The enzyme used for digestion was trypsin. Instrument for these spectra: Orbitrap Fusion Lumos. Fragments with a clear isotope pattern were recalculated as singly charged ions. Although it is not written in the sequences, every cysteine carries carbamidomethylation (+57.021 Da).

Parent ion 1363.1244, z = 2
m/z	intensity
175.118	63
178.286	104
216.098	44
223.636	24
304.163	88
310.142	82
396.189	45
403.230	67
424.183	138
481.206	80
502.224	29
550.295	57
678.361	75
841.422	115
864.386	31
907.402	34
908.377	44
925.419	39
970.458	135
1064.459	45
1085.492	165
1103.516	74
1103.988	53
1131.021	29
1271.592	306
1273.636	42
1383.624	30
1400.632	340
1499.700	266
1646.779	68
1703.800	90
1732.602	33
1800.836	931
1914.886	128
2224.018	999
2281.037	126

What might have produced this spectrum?
SQTQGPPDNPGFVESVDEYQFVER 0.99

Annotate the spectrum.
175.118 (y1+) | 216.098 (b2+) | 304.163 (y2+) | 310.142 (internal-PPD) | 403.230 (y3+) | 424.183 (internal-PPDN) | 481.206 (internal-PDNPG) | 502.224 (b5+) | 550.295 (y4+) | 678.361 (y5+) | 841.422 (y6+) | 907.402 (b9-H2O+) | 908.377 (b9-NH3+) | 970.458 (y7+) | 1085.492 (y8+) | 1103.516 (y19-H2O++) | 1103.988 (y19-NH3++) | 1271.592 (y10+) | 1383.624 (y11-NH3+) | 1400.632 (y11+) | 1499.700 (y12+) | 1646.779 (y13+) | 1703.800 (y14+) | 1800.836 (y15+) | 1914.886 (y16+) | 2224.018 (y19+) | 2281.037 (y20+)

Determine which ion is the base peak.
Peak at m/z 2224.018, assigned y19+: the last 19 residues (PPDNPGFVESVDEYQFVER), charge 1+.

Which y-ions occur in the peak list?
y1, y2, y3, y4, y5, y6, y7, y8, y10, y11, y12, y13, y14, y15, y16, y19 and y20.

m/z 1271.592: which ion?
The ion y10+ gives the peak at m/z 1271.592; it corresponds to the last 10 residues (SVDEYQFVER), charge 1+.

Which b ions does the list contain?
b2 and b5.